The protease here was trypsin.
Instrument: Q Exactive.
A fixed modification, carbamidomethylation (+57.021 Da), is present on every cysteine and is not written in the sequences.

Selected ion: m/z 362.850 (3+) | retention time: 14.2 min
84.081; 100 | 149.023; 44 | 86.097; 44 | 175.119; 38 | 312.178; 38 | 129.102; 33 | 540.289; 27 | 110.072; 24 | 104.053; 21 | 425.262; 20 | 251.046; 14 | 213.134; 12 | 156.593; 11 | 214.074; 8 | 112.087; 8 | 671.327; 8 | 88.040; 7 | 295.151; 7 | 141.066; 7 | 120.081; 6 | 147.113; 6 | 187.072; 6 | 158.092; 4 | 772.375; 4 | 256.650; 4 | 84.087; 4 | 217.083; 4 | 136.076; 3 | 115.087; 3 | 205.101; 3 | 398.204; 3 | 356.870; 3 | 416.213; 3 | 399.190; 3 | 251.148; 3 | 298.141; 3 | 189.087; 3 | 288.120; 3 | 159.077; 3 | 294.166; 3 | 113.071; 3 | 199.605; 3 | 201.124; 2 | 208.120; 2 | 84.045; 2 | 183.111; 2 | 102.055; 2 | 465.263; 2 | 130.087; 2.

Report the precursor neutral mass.
1085.528 Da, obtained as 3 × (m/z − 1.00728).

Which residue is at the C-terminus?
The residue is arginine (R).

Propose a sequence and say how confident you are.
KADTMDIHR 0.99

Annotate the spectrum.
175.119 -> y1+, 312.178 -> y2+, 156.593 -> y2++, 425.262 -> y3+, 213.134 -> y3++, 540.289 -> y4+, 671.327 -> y5+, 772.375 -> y6+, 416.213 -> b4+, 158.092 -> y1-NH3+, 294.166 -> y2-H2O+, 295.151 -> y2-NH3+, 183.111 -> b2-NH3+, 298.141 -> b3-NH3+, 398.204 -> b4-H2O+, 399.190 -> b4-NH3+, 199.605 -> b4-H2O++, 159.077 -> int AD-CO, 187.072 -> int AD, 189.087 -> int DT-CO, 217.083 -> int DT, 251.148 -> int IH, 288.120 -> int ADT, 84.081 -> immonium K-NH3, 86.097 -> immonium L/I, 88.040 -> immonium D, 104.053 -> immonium M, 110.072 -> immonium H, 112.087 -> immonium R-NH3

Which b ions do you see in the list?
b4.

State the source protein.
Tumor suppressor candidate 3 (DPMN_116978, A0A9D4KPN3), residues 145 to 153.